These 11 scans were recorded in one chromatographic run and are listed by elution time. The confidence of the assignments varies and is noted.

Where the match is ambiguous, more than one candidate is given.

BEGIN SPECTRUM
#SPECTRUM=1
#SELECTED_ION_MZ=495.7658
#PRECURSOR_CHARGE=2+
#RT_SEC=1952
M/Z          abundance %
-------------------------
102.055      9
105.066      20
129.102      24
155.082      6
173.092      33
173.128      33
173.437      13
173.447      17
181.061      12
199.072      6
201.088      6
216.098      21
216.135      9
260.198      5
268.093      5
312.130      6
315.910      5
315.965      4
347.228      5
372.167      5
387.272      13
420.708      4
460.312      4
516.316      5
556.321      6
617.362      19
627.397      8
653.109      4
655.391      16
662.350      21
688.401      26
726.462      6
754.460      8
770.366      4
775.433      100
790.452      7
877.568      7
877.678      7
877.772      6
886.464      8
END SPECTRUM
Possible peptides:
1) SQSATEVRL - near certain, 98%
Modifications: none
Taxon: Homo sapiens
Observed mass: 989.517 Da
Labelled peaks: y7 (775.433), y6 (688.401), b2 (216.098), y5 (617.362), y3 (387.272), Imm-E (102.055), y8-NH3 (886.464), b2-NH3 (199.072), y4 (516.316)

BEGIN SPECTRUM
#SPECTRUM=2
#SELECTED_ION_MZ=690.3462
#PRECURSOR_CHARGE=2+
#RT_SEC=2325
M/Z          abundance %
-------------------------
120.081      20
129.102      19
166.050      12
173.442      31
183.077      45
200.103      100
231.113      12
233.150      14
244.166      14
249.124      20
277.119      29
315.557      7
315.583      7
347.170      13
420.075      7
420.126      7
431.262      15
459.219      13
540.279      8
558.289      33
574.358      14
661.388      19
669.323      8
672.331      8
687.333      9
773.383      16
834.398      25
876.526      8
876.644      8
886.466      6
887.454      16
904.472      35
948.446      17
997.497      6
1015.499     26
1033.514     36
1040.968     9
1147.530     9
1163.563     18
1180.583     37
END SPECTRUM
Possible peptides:
1) AQFEGGESKVNTL - near certain, 99%
Modifications: none
Taxon: Homo sapiens
Observed mass: 1378.678 Da
Labelled peaks: b2 (200.103), b2-NH3 (183.077), y11 (1180.583), y9 (904.472), FE internal (277.119), b10-H2O (1015.499), FE-CO internal (249.124), Imm-F (120.081), y6 (661.388), y11-NH3 (1163.563), y9-NH3 (887.454), y2 (233.150), y5 (574.358), b3 (347.170), b11 (1147.530), y9-H2O (886.466)

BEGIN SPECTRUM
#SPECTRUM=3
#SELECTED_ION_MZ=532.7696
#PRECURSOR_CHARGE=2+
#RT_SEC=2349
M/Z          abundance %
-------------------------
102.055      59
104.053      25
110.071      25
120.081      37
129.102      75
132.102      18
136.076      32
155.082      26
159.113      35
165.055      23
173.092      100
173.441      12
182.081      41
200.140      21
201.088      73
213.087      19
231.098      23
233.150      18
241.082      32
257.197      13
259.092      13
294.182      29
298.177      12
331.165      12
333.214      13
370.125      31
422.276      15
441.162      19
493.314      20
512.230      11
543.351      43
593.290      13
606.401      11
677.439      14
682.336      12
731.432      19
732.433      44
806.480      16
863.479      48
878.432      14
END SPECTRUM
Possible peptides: unassigned
Observed mass: 1063.525 Da

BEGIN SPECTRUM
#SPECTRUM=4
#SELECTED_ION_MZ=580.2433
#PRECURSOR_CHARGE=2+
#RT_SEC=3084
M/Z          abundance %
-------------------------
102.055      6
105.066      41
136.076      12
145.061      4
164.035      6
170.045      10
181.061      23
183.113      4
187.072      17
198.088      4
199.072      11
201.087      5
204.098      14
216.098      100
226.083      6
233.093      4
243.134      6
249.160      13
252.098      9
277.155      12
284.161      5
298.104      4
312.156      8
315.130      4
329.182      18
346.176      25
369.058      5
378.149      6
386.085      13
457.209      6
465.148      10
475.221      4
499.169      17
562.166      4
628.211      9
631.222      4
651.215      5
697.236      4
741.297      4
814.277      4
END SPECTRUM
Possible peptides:
1) QSLYNMM(ox)GEA - long shot, 25%
2) QSLYNM(ox)MGEA - long shot, 25%
Observed mass: 1158.472 Da
Labelled peaks (best match): b2 (216.098), b3 (329.182), Imm-Y (136.076), b2-NH3 (199.072), MM(ox)GE internal (465.148), b3-NH3 (312.156), Imm-E (102.055), y2-H2O (201.087), y6-NH3 (651.215), b2-H2O (198.088), b4-NH3 (475.221), y7-NH3 (814.277)

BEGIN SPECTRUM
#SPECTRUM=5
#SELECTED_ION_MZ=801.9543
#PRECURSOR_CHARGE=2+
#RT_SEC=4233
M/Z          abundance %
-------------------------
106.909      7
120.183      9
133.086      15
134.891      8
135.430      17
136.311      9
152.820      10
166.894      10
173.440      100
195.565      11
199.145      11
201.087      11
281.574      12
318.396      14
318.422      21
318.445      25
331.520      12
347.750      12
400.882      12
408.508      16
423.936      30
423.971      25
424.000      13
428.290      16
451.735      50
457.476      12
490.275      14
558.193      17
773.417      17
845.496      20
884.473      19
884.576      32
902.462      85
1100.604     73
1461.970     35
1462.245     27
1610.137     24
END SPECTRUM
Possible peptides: no peptide assigned
Observed mass: 1601.894 Da

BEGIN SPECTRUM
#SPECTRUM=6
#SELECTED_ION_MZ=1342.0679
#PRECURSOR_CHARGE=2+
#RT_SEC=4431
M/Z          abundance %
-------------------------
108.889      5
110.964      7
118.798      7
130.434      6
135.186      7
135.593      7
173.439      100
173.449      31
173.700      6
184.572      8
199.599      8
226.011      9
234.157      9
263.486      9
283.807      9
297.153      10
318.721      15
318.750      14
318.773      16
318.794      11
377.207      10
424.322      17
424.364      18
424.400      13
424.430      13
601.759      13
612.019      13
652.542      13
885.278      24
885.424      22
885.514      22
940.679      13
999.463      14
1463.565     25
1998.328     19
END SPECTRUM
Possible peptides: no confident match
Observed mass: 2682.121 Da

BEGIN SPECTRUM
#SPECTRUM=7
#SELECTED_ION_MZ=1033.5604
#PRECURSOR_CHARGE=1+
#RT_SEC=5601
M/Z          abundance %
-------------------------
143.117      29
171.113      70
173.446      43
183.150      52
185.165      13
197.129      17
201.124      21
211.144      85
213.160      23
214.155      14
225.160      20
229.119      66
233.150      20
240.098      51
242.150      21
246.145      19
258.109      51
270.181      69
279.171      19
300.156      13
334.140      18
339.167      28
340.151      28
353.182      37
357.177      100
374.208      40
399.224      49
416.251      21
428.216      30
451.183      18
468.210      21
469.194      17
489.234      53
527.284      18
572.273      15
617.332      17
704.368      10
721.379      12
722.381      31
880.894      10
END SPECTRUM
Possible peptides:
1) AVVEQLDFL - very likely, 90%
Modifications: none
Taxon: Homo sapiens
Observed mass: 1032.553 Da
Labelled peaks: VEQ internal (357.177), b2 (171.113), b3 (270.181), b4 (399.224), a2 (143.117), VEQ-H2O internal (339.167), y2 (279.171), b5 (527.284), y5-H2O (617.332)

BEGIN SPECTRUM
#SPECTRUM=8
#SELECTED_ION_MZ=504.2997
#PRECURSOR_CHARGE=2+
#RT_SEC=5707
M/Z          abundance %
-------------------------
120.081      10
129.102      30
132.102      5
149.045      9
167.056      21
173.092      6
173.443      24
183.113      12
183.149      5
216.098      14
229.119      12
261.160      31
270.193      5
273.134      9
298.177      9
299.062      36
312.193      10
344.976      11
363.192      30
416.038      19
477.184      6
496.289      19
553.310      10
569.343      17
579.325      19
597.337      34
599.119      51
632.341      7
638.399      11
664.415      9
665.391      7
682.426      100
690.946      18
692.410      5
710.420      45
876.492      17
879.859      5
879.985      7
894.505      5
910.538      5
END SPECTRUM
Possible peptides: no reliable match
Observed mass: 1006.585 Da

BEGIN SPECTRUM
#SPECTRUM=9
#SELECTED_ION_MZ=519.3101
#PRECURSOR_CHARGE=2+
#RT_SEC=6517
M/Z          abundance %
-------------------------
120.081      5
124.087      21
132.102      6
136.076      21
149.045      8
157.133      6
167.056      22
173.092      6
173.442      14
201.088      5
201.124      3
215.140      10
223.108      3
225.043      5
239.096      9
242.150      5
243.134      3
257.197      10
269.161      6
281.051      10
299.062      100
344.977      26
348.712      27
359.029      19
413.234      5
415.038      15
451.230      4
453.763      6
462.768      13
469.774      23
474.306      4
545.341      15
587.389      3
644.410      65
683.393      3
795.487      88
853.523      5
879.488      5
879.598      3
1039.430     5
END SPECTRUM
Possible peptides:
1) ELVAHLRSI - toss-up, 40%
2) LEAHRIVSI - long shot, 30%
Observed mass: 1036.606 Da
Labelled peaks (best match): y7 (795.487), y6^2 (348.712), a2 (215.140), b8^2 (453.763), y1 (132.102), b4 (413.234), b2 (243.134), y2-H2O (201.124)

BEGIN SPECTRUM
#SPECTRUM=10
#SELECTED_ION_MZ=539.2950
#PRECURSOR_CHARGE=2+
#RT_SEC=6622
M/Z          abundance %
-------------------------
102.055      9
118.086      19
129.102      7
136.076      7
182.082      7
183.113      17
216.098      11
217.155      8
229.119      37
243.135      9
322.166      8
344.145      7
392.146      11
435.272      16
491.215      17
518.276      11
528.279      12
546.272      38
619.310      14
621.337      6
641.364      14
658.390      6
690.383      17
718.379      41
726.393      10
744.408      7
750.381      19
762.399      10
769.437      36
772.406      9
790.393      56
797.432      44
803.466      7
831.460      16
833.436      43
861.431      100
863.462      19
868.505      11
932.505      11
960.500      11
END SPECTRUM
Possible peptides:
1) KVFDEVIEV - very likely, 85%
2) REM(ox)IPFAVV - long shot, 10%
Modifications: none
Taxon: Homo sapiens
Observed mass: 1076.575 Da
Labelled peaks (best match): b6 (718.379), y2-H2O (229.119), y1 (118.086), a6 (690.383), b7 (831.460), b5 (619.310), a8 (932.505), b8 (960.500), Imm-E (102.055), a7 (803.466)

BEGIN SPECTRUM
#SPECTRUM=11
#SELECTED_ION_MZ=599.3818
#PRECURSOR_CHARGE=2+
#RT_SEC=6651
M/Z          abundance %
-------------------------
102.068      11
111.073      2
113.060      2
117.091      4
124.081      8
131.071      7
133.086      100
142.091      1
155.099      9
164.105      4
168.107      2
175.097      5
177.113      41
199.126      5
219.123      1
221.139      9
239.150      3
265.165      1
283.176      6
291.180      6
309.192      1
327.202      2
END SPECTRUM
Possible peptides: no peptide assigned
Observed mass: 1196.749 Da

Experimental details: Organism: Homo sapiens. Cryomilled cells lysed in IGEPAL buffer; HLA-I complexes captured with W6/32 antibody, eluted with 10% acetic acid, RP-HPLC fractionated into 48 fractions concatenated to 10; nanoLC C18 Orbitrap Fusion DDA, HCD, no enzyme. Note that the peptides were measured with no protease digestion. Tandem mass spectra were obtained on Orbitrap Fusion.